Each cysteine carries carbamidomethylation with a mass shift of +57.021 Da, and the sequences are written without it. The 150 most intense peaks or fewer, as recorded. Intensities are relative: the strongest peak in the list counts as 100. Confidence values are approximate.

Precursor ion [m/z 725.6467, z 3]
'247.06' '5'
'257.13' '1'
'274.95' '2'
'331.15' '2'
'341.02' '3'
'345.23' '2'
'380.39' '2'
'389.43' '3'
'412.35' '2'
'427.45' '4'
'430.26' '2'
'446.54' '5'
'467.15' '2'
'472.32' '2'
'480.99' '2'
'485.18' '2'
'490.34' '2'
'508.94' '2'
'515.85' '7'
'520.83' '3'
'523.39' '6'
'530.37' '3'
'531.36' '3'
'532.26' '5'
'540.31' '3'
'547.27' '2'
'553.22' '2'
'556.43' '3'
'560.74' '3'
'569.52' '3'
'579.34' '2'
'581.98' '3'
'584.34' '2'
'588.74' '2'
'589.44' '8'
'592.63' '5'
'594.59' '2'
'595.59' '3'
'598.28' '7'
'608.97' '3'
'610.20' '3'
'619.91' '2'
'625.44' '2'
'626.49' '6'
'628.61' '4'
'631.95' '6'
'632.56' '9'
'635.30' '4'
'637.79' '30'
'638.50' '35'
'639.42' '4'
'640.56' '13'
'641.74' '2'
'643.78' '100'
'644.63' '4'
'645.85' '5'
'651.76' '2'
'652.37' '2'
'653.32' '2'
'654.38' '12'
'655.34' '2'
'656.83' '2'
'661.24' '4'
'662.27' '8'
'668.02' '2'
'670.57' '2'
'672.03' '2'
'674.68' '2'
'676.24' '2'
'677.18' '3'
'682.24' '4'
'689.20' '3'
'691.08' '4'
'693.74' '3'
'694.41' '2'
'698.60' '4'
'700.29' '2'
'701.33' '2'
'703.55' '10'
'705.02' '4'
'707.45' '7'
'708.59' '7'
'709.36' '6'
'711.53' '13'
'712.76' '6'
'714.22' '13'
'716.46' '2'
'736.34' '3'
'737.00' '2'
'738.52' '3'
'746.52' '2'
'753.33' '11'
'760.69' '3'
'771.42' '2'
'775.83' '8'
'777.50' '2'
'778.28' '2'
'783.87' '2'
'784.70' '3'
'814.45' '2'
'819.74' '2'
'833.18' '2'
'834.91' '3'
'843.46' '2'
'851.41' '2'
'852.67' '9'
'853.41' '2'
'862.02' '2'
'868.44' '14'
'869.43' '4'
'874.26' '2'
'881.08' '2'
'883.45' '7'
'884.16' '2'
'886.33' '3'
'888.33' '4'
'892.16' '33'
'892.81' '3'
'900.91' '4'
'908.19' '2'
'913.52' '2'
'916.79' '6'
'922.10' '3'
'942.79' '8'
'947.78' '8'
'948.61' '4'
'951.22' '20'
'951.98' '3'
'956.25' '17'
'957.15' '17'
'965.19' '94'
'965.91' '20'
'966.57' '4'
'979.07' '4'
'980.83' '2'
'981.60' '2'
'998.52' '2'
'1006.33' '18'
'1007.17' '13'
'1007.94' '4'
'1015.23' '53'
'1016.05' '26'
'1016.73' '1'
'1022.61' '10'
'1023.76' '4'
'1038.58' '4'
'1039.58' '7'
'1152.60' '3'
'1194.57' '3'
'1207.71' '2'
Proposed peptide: MDPGAHQGNDNGLDNNHLQQ
How sure: secure
Other possibilities: none
Mods: none
Theoretical neutral mass: 2173.9195 Da
Share of listed intensity explained: 39%
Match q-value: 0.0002
From protein: Zinc finger protein 2 (Tb11.01.6590, Q381U0)
Position in protein: 120-139
Protein's organism: Trypanosoma brucei
Precursor neutral mass: 2173.918 Da
Stretches of unproven order: P3-A5, H6-D10, N15-L18
Peaks accounted for:
* 753.33 = y_6
* 868.44 = y_7
* 1038.58 = y_9
* 1152.60 = y_10
* 852.67 = y_15 2+
* 965.19 = y_18 2+
* 643.78 = y_18 3+
* 1022.61 = y_19 2+
* 247.06 = b_2
* 1194.57 = b_12
* 654.38 = b_13 2+
* 951.22 = b_18 2+
* 1015.23 = b_19 2+
* 637.79 = y_18-H2O 3+
* 956.25 = y_18-H2O 2+ or y_18-NH3 2+
* 869.43 = y_7 13C

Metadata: Taxonomy: Trypanosoma brucei brucei TREU927. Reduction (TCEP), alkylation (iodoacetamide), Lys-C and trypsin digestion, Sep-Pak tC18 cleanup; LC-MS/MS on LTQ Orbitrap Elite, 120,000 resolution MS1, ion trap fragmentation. The protein sample was treated with trypsin for digestion. Source instrument: LTQ Orbitrap Elite. MS2 resolution: low (0.5 m/z tolerance).